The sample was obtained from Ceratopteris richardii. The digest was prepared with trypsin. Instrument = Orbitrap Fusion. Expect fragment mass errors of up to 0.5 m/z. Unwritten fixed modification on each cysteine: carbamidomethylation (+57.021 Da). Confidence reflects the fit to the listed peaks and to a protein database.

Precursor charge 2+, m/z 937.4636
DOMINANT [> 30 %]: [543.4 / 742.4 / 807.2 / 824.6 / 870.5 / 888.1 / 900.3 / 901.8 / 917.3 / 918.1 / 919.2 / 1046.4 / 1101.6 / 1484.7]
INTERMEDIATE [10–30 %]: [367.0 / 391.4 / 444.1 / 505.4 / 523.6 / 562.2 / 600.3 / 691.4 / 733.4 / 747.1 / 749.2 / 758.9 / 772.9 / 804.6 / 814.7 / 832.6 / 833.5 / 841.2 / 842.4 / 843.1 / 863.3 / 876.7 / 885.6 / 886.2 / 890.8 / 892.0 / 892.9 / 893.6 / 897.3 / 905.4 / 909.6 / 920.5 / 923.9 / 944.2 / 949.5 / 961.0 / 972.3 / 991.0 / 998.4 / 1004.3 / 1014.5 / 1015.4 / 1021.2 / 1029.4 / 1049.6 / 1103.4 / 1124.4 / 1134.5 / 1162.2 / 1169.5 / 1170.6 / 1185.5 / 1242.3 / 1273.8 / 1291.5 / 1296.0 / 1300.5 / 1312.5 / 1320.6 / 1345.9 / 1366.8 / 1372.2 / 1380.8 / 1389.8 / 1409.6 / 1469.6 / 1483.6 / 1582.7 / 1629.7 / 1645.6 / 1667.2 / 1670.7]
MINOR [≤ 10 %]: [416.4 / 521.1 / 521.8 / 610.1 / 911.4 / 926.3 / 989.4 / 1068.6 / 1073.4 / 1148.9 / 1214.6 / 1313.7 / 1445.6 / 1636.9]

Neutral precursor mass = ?
The m/z less the proton mass (1.00728), all multiplied by 2, is 1872.913 Da.

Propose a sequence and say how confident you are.
#1 VQYPDGLSEPLLNEDGK, secure, 99%

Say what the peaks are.
y16++ 888.1; y10 1101.6; y14++ 742.4; y8 885.6; y9 1014.5; y5 562.2; b3 391.4; y14 1483.6; y9 iso1 1015.4; b8-H2O 842.4; b15 1670.7; b10-H2O 1068.6; y11 1214.6; b9 989.4

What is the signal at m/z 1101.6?
Identity of m/z 1101.6: y10 - the last 10 residues (SEPLLNEDGK), charge 1+.